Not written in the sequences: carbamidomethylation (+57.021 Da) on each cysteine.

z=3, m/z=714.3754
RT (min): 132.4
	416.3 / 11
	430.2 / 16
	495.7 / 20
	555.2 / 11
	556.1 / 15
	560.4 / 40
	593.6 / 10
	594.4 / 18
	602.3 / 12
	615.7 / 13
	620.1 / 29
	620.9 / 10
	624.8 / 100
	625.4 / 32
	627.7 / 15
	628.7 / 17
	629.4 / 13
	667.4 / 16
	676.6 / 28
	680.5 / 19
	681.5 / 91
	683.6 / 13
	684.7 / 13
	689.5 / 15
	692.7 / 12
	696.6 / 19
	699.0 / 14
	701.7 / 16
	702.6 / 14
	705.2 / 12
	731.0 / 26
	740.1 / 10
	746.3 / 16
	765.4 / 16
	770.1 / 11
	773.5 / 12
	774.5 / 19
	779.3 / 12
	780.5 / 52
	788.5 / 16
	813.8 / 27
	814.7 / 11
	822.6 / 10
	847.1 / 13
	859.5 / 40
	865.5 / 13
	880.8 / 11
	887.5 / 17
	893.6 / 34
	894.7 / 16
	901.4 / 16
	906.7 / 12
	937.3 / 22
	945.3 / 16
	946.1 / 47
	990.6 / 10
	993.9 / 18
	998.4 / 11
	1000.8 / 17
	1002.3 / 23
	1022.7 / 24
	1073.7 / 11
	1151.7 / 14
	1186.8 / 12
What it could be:
1. HIDR[Label:13C(6)15N(4)]DVIMEELVSYYLK[Label:13C(6)15N(2)] [99%]
Modified residues: a heavy SILAC label on R4 and a heavy SILAC label on K17
Error: +2.3 ppm
Explained intensity: 42%
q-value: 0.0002
Organism: Staphylococcus aureus
Order not fixed by the main ion series: H1-I2, D3-I7, Y14-K17
Peaks accounted for: 560.4 is b(9)++, 594.4 is y(4), 624.8 is b(10)++, 681.5 is y(5) or b(11)++, 731.0 is b(12)++, 774.5 is b(13)++, 780.5 is y(6), 847.1 is b(14)-H2O++, 859.5 is b(7), 893.6 is y(7), 894.7 is y(7) 13C, 946.1 is y(15)++, 990.6 is b(8), 1022.7 is y(8), 1151.7 is y(9)

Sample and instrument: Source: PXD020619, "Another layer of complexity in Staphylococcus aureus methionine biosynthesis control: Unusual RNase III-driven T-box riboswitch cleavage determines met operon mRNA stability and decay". Organism(s): Staphylococcus aureus subsp. aureus str. Newman. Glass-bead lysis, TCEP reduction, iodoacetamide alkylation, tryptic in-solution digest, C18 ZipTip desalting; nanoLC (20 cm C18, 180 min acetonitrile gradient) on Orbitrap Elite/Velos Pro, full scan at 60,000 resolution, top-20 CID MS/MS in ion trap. Digestion was done with trypsin. Precursors were fragmented using CID. Low-resolution MS/MS; allow 0.5 m/z on fragment masses.